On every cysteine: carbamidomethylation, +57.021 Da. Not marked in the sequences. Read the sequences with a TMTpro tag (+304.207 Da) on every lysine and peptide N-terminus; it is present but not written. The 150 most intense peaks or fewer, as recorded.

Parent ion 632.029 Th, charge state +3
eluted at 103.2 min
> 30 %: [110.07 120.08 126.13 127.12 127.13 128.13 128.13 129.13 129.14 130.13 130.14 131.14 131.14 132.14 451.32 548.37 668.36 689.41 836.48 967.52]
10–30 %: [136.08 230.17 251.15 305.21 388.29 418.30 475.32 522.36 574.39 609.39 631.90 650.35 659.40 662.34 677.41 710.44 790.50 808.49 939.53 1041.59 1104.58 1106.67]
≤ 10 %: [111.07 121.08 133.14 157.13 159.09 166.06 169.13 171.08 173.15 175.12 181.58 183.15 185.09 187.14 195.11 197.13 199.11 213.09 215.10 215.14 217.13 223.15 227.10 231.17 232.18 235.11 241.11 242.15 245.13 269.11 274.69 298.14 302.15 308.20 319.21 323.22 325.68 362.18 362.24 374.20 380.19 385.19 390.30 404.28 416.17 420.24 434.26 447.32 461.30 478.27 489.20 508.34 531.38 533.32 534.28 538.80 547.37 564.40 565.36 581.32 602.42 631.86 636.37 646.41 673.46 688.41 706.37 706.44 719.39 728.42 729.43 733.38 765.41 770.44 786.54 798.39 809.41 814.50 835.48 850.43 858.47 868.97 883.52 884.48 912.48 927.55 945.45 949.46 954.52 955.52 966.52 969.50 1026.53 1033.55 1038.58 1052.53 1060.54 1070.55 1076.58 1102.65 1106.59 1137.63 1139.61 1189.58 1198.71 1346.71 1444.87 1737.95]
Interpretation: GLVDFMHLEPK, 99%
Calculated monoisotopic mass: 1893.0679 Da
Explained intensity: 71%
Protein: Protein RRP5 homolog (Pdcd11, Q6NS46)
Protein's organism: Mus musculus
Order taken from the database: none
Assignments:
- y1, 451.32
- y2, 548.37
- y2^2, 274.69
- y3, 677.41
- y4, 790.50
- y5, 927.55
- b1, 362.24
- b2, 475.32
- b3, 574.39
- b4, 689.41
- b5, 836.48
- b6, 967.52
- b7, 1104.58
- b9, 1346.71
- y3-H2O, 659.40
- a2, 447.32
- a5, 808.49
- a6, 939.53
- a7, 1076.58
- internal EP-CO, 199.11
- internal VD, 215.10
- internal HL-CO, 223.15
- internal EP, 227.10
- internal MH-CO, 241.11
- internal HL, 251.15
- internal MH, 269.11
- internal HLE-H2O, 362.18
- internal HLE, 380.19
- internal FMH, 416.17
- H immonium, 110.07
- F immonium, 120.08
- whole tag, 305.21
- tag reporter, 126.13
- tag reporter, 127.12
- tag reporter, 127.13
- tag reporter, 128.13
- tag reporter, 128.13
- tag reporter, 129.13
- tag reporter, 129.14
- tag reporter, 130.13
- tag reporter, 130.14
- tag reporter, 131.14
- tag reporter, 131.14
- tag reporter, 132.14
- tag reporter, 133.14
- H immonium iso1, 111.07
- F immonium iso1, 121.08

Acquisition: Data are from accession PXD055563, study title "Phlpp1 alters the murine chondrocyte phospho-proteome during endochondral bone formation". The sample under study is from Mus musculus. Experimental condition: material: chondrocytes; extract: total protein (unenriched); fraction: 02. The digesting enzyme was trypsin. Mass spectrometer: Orbitrap Fusion Lumos.